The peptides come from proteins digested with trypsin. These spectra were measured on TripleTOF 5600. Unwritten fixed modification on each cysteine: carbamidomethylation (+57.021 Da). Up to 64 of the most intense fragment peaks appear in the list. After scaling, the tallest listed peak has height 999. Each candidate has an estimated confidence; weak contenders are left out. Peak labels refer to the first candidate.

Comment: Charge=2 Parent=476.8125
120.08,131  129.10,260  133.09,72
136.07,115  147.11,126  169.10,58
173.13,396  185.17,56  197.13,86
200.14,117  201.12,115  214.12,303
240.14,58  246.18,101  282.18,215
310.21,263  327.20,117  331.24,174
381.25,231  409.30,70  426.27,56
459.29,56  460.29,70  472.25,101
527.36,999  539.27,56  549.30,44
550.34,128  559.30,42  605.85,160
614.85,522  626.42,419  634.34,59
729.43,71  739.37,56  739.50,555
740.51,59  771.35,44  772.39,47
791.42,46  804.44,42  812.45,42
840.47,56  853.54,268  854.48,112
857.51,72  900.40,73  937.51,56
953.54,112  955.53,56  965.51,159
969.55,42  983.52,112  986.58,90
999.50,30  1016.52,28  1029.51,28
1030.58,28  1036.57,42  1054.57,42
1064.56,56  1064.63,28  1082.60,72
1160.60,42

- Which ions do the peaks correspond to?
  147.11: y1 +K
331.24: y3 +IA
527.36: y5 +PV
626.42: y6 +V
739.50: y7 +I
853.54: y8 +N
214.12: b2 +VN
327.20: b3 +I
426.27: b4 +V
129.10: y1-H2O
200.14: y2-H2O
201.12: y2-NH3
381.25: internal PVIA

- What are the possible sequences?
  1) VNIVPVIAK 99%

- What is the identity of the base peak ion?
  m/z 527.36 is y5: the last 5 residues (PVIAK), charge 1+.